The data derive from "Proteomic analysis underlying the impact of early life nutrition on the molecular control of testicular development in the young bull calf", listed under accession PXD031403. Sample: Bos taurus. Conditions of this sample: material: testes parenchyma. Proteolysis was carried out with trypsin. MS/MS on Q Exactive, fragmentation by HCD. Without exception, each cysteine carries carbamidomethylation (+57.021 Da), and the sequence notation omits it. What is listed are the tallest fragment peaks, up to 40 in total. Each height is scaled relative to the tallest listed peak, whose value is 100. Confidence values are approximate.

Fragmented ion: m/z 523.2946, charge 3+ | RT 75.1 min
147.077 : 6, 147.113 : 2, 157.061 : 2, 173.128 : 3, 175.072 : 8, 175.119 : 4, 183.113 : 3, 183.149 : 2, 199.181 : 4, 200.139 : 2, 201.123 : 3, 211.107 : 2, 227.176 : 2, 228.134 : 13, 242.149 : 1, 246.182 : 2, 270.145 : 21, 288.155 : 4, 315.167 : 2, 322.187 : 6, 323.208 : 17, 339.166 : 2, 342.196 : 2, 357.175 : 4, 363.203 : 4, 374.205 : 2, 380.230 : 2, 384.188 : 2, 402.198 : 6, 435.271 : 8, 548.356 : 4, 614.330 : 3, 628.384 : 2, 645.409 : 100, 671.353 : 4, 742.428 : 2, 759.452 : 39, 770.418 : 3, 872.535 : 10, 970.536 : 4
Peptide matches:
* LLNPDELREEIVK | 90%
Mods: none
Formula: C69H118N18O23
Calculated monoisotopic mass: 1566.8617 Da
Precursor mass error: +0.2 ppm
Share of listed intensity explained: 11%
Bond coverage: 4 of 12
Source protein: Ankyrin repeat and LEM domain-containing protein 2 (ANKLE2, E1BFD1)
Protein positions: 76-88
Precursor neutral mass: 1566.862 Da
Residues the ladder does not order: P4-I11
Explained peaks: 323.208: b3-H2O, 671.353: y11++, 199.181: a2, 614.330: y10++, 147.113: y1, 246.182: y2, 227.176: b2
Likely interfering peptide: SSLNPILFR (2+, m/z 523.80): 175.072: b2, 175.119: y1, 288.155: b3, 322.187: y2, 402.198: b4, 435.271: y3, 548.356: y4, 645.409: y5, 759.452: y6, 872.535: y7